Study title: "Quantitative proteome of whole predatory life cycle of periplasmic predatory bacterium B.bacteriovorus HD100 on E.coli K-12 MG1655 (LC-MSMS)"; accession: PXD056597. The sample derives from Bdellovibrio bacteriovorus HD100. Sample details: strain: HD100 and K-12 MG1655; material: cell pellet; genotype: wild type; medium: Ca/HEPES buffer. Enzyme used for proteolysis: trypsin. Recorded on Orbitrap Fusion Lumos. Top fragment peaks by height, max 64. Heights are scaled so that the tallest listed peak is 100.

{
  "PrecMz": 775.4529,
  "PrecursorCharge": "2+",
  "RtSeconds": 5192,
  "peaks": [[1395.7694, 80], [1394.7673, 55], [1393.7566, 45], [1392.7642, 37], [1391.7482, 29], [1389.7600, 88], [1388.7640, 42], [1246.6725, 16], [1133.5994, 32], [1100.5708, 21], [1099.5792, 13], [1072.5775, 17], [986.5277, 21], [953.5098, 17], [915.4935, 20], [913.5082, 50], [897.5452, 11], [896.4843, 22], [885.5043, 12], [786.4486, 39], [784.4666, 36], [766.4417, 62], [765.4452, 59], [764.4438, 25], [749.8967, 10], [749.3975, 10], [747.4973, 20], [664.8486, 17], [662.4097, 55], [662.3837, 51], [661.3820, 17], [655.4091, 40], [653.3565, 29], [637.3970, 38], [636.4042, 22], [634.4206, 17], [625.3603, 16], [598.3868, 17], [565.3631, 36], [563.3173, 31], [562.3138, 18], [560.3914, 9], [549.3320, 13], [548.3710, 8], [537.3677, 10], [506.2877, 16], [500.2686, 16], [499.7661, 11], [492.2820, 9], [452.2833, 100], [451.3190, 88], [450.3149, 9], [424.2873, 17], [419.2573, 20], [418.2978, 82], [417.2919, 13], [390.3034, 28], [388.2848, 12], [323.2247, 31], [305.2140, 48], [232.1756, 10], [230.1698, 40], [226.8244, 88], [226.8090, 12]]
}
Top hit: (tmtpro)-NSFLFWK(tmtpro)
Assignment confidence: 99%
PTMs: a TMTpro tag on the N-terminus and a TMTpro tag on K7; Monoisotopic mass: 1548.8950 Da; Mass error: -2.4 ppm; Backbone bonds with an ion: 6 of 6; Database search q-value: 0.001; Taxon: Bdellovibrio bacteriovorus; Precursor neutral mass: 1548.891 Da
Peaks accounted for: y1 451.3190 | b4 766.4417 | b5 913.5082 | tag ion 305.2140 | y2 637.3970 | y3 784.4666 | b3 653.3565 | b5-17 896.4843 | b1 419.2573 | b2 506.2877 | a3 625.3603 | b6 1099.5792 | y4 897.5452
Probably mixed in: (tmtpro)-LFAEMGFK(tmtpro)/2 at m/z 775.95, with b2 565.3631 | y2 598.3868 | b3 636.4042 | y3 655.4091 | b4 765.4452 | y4 786.4486 | y5 915.4935 | b6 953.5098 | y6 986.5277 | b7 1100.5708 | y7 1133.5994